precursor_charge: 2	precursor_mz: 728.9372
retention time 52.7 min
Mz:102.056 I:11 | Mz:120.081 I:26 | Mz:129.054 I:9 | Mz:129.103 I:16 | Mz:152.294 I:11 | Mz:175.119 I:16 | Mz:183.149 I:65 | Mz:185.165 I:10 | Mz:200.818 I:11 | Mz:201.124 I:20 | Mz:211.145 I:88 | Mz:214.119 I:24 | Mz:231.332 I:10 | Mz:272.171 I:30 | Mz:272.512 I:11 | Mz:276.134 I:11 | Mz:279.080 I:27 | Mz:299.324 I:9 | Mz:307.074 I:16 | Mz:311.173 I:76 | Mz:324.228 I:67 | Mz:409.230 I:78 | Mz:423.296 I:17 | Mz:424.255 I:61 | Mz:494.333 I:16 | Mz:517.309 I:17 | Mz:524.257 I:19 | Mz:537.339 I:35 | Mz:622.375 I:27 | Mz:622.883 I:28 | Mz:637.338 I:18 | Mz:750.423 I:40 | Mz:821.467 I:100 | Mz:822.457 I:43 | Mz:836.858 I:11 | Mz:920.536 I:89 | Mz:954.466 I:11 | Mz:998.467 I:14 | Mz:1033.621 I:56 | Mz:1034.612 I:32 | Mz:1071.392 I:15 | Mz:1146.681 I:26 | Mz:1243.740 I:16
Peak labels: 175.119 = y1+; 183.149 = internal LP-CO; 211.145 = internal LP; 214.119 = b2+; 272.171 = y2+; 311.173 = b3+; 324.228 = internal LPL; 409.230 = y3+; 423.296 = internal PLLV; 424.255 = b4+; 494.333 = internal PLLVA; 517.309 = y9++; 524.257 = y4+; 537.339 = b5+; 622.375 = y11++; 637.338 = y5+; 750.423 = y6+; 821.467 = y7+; 920.536 = y8+; 1033.621 = y9+; 1146.681 = y10+; 1243.740 = y11+
Likeliest peptide: [Carbamyl]-GLPLLVALLDHPR, probability 90%
Modifications: carbamylation on the N-terminus
Monoisotopic mass: 1455.8562 Da
Mass error: +2.5 ppm
Cleavages seen: 11 of 12
Observed mass: 1455.860 Da

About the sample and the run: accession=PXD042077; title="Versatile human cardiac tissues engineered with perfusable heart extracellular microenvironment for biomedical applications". Biological source: Sus scrofa domesticus. The sample: material: decellularized heart extracellular matrix hydrogel. Protein digestion was performed with trypsin. Instrument: Q Exactive HF; fragmentation: HCD.